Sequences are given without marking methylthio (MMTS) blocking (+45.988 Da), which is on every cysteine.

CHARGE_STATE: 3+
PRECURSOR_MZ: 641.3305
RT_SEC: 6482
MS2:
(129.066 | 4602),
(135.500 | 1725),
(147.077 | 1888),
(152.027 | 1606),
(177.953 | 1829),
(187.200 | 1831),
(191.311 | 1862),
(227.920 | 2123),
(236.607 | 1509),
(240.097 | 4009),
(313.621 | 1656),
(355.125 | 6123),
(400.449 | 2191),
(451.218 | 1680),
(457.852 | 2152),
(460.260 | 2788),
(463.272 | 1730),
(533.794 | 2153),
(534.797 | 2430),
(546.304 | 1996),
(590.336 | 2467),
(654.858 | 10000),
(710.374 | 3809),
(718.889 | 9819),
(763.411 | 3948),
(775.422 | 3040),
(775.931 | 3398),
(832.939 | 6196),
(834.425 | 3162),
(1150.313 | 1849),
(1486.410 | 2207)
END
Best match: EQDLQELFRPFGSISR
ID confidence: 0.99
Competing matches: n/a
Elemental formula: C85H132N24O27; Explained intensity: 58%; Cleavages seen: 8 of 15; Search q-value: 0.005; Stretches of unproven order: E1-Q2, P10-R16
Assigned peaks: 763.411 (y7) | 460.260 (y8 2+) | 533.794 (y9 2+) | 590.336 (y10 2+) | 654.858 (y11 2+) | 718.889 (y12 2+) | 775.422 (y13 2+) | 832.939 (y14 2+) | 710.374 (y12-NH3 2+) | 240.097 (b2-H2O) | 355.125 (b3-H2O) | 546.304 (internal ELFR)

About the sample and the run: Species: Marchantia polymorpha. Cleaved with trypsin. Acquisition: HCD on Orbitrap Exploris 480.